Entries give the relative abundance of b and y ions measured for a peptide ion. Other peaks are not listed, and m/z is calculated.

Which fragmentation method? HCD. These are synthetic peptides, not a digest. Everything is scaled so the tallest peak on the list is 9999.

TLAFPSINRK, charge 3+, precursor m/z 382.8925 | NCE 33
mass:357.716 ab:9999 label:y6++
mass:714.426 ab:7133 label:y6
mass:617.373 ab:4824 label:y5
mass:215.139 ab:4304 label:b2
mass:530.341 ab:1521 label:y4
mass:431.251 ab:1205 label:y7++
mass:417.257 ab:1135 label:y3
mass:147.113 ab:705 label:y1
mass:286.176 ab:651 label:b3
mass:861.494 ab:368 label:y7
mass:309.190 ab:242 label:y5++

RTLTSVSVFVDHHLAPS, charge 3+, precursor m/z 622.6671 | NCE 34
mass:203.103 ab:9999 label:y2
mass:740.389 ab:2798 label:b13++
mass:745.420 ab:1496 label:b7
mass:671.859 ab:1466 label:b12++
mass:796.931 ab:1424 label:b14++
mass:832.449 ab:1345 label:b15++
mass:1205.652 ab:1294 label:b11
mass:844.489 ab:1197 label:b8
mass:559.320 ab:1197 label:b5
mass:658.388 ab:1149 label:b6
mass:1342.711 ab:964 label:b12
mass:274.140 ab:628 label:y3
mass:373.214 ab:481 label:b7++
mass:991.557 ab:424 label:b9
mass:1022.505 ab:313 label:y9
mass:875.437 ab:231 label:y8
mass:472.288 ab:226 label:b4
mass:661.342 ab:226 label:y6
mass:524.283 ab:215 label:y5
mass:776.369 ab:210 label:y7
mass:1090.625 ab:179 label:b10
mass:106.050 ab:142 label:y1
mass:603.330 ab:101 label:b11++
mass:496.282 ab:89 label:b9++
mass:511.756 ab:81 label:y9++
mass:371.240 ab:80 label:b3
mass:329.698 ab:74 label:b6++
mass:422.748 ab:62 label:b8++
mass:1121.574 ab:53 label:y10
mass:1208.606 ab:53 label:y11
mass:545.816 ab:51 label:b10++
mass:258.156 ab:48 label:b2
mass:604.807 ab:40 label:y11++
mass:438.222 ab:34 label:y8++
mass:186.124 ab:22 label:b3++

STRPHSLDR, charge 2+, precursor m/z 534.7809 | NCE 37
mass:175.119 ab:9999 label:y1
mass:724.374 ab:7382 label:y6
mass:894.443 ab:3598 label:b8
mass:345.188 ab:2130 label:b3
mass:490.262 ab:1833 label:y4
mass:362.690 ab:1667 label:y6++
mass:579.300 ab:1084 label:b5
mass:666.332 ab:1024 label:b6
mass:333.670 ab:932 label:b6++
mass:447.725 ab:889 label:b8++
mass:189.087 ab:796 label:b2

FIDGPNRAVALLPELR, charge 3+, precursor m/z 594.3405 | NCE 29
mass:760.931 ab:9999 label:y14++
mass:514.298 ab:4660 label:y4
mass:703.417 ab:4069 label:y13++
mass:811.504 ab:1037 label:y7
mass:288.203 ab:1036 label:y2
mass:521.277 ab:1019 label:b10++
mass:261.160 ab:956 label:b2
mass:627.382 ab:946 label:y5
mass:1041.548 ab:857 label:b10
mass:817.473 ab:794 label:y15++
mass:674.907 ab:771 label:y12++
mass:257.653 ab:756 label:y4++
mass:1154.632 ab:727 label:b11
mass:740.466 ab:628 label:y6
mass:376.187 ab:391 label:b3
mass:577.819 ab:360 label:b11++
mass:485.759 ab:302 label:b9++
mass:436.225 ab:263 label:b8++
mass:175.119 ab:229 label:y1
mass:871.442 ab:228 label:b8
mass:970.510 ab:197 label:b9
mass:1267.716 ab:156 label:b12
mass:314.195 ab:149 label:y5++
mass:417.246 ab:106 label:y3
mass:910.572 ab:99 label:y8
mass:433.208 ab:62 label:b4
mass:981.609 ab:62 label:y9
mass:800.405 ab:39 label:b7
mass:400.706 ab:38 label:b7++
mass:569.359 ab:35 label:y10++
mass:406.255 ab:30 label:y7++
mass:634.362 ab:29 label:b12++

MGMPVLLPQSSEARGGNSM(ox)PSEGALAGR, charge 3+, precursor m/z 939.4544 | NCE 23
mass:1037.982 ab:9999 label:y21++
mass:1094.524 ab:1922 label:y22++
mass:742.399 ab:1343 label:b7
mass:1249.127 ab:1335 label:y25++
mass:629.315 ab:995 label:b6
mass:1151.066 ab:991 label:y23++
mass:189.069 ab:643 label:b2
mass:320.110 ab:507 label:b3
mass:925.427 ab:428 label:y19++
mass:857.448 ab:395 label:y9
mass:516.231 ab:389 label:b5
mass:1028.984 ab:350 label:b20++
mass:989.456 ab:341 label:y20++
mass:1200.600 ab:274 label:y24++
mass:175.119 ab:250 label:y1
mass:544.320 ab:170 label:y6
mass:773.873 ab:170 label:y16++
mass:881.910 ab:167 label:y18++

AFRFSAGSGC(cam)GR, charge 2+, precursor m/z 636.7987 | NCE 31
mass:898.384 ab:9999 label:y9
mass:751.315 ab:5527 label:y8
mass:175.119 ab:4633 label:y1
mass:664.283 ab:3618 label:y7
mass:375.214 ab:3457 label:b3
mass:593.246 ab:3271 label:y6
mass:219.113 ab:2754 label:b2
mass:881.426 ab:2707 label:b9
mass:1098.479 ab:2179 label:b11
mass:1041.457 ab:1959 label:b10
mass:527.746 ab:1941 label:y10++
mass:680.352 ab:1731 label:b6
mass:737.373 ab:1608 label:b7
mass:824.405 ab:1581 label:b8
mass:601.280 ab:1365 label:y11++
mass:522.282 ab:1254 label:b4